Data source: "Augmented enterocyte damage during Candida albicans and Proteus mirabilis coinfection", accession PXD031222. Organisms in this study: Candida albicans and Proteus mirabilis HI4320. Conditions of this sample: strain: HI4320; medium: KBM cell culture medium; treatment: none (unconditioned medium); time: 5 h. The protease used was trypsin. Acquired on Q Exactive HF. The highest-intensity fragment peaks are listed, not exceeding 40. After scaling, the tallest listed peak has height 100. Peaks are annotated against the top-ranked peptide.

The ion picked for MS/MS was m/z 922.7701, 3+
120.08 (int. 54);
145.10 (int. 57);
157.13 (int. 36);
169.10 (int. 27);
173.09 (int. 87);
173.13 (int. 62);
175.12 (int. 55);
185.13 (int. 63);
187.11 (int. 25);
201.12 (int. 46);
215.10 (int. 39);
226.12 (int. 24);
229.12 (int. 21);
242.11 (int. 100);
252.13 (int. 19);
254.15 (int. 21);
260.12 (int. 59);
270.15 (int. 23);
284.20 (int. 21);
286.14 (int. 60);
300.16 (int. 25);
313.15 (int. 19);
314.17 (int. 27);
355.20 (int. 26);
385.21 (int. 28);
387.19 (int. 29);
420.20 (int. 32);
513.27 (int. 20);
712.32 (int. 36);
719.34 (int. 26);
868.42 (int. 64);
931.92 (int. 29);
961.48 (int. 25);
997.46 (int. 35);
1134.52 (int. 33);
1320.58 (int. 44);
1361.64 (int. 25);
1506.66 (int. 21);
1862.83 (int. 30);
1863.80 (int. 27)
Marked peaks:
ion	m/z
y1	175.12
y6	712.32
y8	868.42
y9	997.46
y10	1134.52
y12	1320.58
y13	1506.66
y17	1862.83
y17++	931.92
b2	173.09
b3	260.12
b3-H2O	242.11
b4-H2O	355.20
a2	145.10
int IA-CO	157.13
int PA	169.10
int SI-CO	173.13
int IA	185.13
int DV-CO	187.11
int SI	201.12
int DV	215.10
int PAT-H2O	252.13
int PAT	270.15
int ADV	286.14
int IAD	300.16
int DVV	314.17
int ADVV	385.21
int SIAD	387.19
F immonium	120.08
Interpretation: TASIADVVFPATSWGEHEGVYTSADR (90%)
Mods: none; Elemental formula: C122H180N32O42; Share of listed intensity explained: 83%; Measured neutral mass: 2765.288 Da; Residues whose order the peaks leave open: T1-A2, I4-F9, P10-S13, G15-E16, G19-V20, Y21-D25